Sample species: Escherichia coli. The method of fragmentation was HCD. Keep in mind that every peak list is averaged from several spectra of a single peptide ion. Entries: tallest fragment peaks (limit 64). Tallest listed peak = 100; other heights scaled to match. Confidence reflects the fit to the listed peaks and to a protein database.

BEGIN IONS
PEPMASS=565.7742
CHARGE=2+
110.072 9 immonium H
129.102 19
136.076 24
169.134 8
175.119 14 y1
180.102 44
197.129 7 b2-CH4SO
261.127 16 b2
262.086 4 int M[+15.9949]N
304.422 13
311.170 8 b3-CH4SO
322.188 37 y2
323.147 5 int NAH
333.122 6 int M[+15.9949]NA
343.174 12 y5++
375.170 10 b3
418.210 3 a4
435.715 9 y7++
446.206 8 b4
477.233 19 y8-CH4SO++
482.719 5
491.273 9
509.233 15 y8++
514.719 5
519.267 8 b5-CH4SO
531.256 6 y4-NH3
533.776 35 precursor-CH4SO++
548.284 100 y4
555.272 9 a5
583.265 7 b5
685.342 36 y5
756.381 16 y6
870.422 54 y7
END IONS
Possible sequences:
  LM[+15.9949]NAHPEFR [99%]
Chemical formula: C49H75N15O14S; Theoretical neutral mass: 1129.5339 Da; Explained intensity: 78%; Bond coverage: 7 of 8; Order not fixed by the main ion series: P6-E7